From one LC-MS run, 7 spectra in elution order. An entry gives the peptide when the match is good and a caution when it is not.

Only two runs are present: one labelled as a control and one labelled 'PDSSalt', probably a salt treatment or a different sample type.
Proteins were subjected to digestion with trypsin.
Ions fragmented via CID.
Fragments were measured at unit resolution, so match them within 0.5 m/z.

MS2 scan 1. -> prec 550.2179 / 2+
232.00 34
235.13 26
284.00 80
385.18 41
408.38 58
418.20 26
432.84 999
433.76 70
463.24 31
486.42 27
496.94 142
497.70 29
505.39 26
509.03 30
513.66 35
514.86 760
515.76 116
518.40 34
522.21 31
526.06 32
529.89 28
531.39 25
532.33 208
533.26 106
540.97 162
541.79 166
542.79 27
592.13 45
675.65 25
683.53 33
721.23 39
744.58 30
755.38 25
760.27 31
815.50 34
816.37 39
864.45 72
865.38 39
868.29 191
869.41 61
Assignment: AC[+57.0215]FEEC[+57.0215]QR
P(correct): 80%
Alternatives: none in contention
Peaks accounted for: 232.00: b2 | 463.24: y3 | 514.86: y7²⁺ | 540.97: p-H2O²⁺ | 592.13: y4 | 721.23: y5 | 868.29: y6 | 869.41: y6 13C

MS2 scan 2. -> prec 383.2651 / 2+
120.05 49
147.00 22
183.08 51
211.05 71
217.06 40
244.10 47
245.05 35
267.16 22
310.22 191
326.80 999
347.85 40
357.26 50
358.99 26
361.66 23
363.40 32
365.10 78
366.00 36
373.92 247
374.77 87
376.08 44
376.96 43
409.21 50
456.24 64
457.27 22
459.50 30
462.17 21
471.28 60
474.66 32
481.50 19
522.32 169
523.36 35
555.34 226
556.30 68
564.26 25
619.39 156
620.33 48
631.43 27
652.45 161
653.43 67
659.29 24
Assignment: LPVVIPK
P(correct): 90%
Alternatives: none in contention
Modifications: none
Share of listed intensity explained: 71%
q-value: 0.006
Peaks accounted for: 147.00: y1 | 183.08: a2 | 211.05: b2 | 244.10: y2 | 310.22: b3 | 326.80: y6²⁺ | 357.26: y3 | 409.21: b4 | 456.24: y4 | 457.27: y4 13C | 522.32: b5 | 523.36: b5 13C | 555.34: y5 | 556.30: y5 13C | 619.39: b6 | 620.33: b6 13C | 652.45: y6 | 653.43: y6 13C

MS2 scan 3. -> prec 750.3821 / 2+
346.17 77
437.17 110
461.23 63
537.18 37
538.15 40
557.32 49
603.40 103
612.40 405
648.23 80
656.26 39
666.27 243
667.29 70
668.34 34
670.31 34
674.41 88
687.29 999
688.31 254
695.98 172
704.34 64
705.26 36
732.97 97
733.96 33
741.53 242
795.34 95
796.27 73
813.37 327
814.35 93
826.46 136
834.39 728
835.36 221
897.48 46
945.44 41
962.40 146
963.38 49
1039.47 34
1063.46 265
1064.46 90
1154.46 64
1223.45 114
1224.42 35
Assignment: SDTVEAAPDIGPTVK
P(correct): 35%
Alternatives: none in contention
Peaks accounted for: 603.40: b6 | 656.26: b7-H2O | 674.41: b7 | 741.53: p-H2O²⁺ | 826.46: y8 | 897.48: y9

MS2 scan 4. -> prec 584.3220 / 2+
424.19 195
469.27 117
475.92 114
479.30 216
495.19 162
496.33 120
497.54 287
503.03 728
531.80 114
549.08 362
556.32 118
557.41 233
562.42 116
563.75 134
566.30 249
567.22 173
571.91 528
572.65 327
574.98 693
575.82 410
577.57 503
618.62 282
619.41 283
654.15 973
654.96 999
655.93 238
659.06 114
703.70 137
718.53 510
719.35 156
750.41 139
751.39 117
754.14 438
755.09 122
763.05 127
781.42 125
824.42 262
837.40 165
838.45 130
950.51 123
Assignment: TELPAVGIPDR
P(correct): 65%
Alternatives: none in contention
Peaks accounted for: 469.27: y9²⁺ | 557.41: y5 | 574.98: p-H2O²⁺ | 781.42: b8 | 824.42: y8

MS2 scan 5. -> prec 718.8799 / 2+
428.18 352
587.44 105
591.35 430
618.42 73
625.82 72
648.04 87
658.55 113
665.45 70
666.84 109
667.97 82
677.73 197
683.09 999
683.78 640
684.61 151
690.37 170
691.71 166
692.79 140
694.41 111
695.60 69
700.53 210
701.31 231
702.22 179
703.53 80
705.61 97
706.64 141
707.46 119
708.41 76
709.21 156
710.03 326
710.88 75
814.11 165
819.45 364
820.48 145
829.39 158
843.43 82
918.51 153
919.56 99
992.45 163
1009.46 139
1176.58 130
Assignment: FLGNSVEVYPVGR
P(correct): 98%
Alternatives: none in contention
Modifications: none
Share of listed intensity explained: 36%
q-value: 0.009
Peaks accounted for: 428.18: y4 | 591.35: y5 | 618.42: b6 | 690.37: y6 | 710.03: p-H2O²⁺ | 819.45: y7 | 820.48: y7 13C | 829.39: b8-NH3 | 918.51: y8 | 919.56: y8 13C | 992.45: b9-NH3 | 1009.46: b9 | 1176.58: y11

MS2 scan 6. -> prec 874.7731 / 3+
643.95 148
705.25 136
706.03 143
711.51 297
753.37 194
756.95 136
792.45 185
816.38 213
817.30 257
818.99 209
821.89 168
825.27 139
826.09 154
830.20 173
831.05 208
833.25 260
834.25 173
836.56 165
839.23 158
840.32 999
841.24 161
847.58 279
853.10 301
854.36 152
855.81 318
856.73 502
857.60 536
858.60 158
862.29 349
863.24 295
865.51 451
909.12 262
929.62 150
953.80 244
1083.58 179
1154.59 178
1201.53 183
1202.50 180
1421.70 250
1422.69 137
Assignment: FDKEGQPSQLAPVDFFVSTVDPAK
P(correct): 90%
Alternatives: none in contention
Modifications: none
Share of listed intensity explained: 18%
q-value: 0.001
Peaks accounted for: 705.25: b6 | 711.51: y13²⁺ | 756.95: b14²⁺ | 816.38: y8 | 953.80: b17²⁺ | 1154.59: b21²⁺ | 1201.53: b11 | 1421.70: y13 | 1422.69: y13 13C

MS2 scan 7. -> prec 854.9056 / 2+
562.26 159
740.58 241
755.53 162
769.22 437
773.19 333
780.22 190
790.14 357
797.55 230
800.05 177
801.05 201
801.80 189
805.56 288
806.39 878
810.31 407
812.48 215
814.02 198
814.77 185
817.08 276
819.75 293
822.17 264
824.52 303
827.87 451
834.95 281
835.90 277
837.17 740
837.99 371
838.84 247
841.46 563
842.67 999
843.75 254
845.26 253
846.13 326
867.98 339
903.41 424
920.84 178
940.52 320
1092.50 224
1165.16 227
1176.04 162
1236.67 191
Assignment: DLDEADMIFEELLR
P(correct): 50%
Alternatives: none in contention
Peaks accounted for: 790.14: b7 | 797.55: y13²⁺ | 806.39: y6 | 846.13: p-H2O²⁺ | 903.41: b8 | 1236.67: y10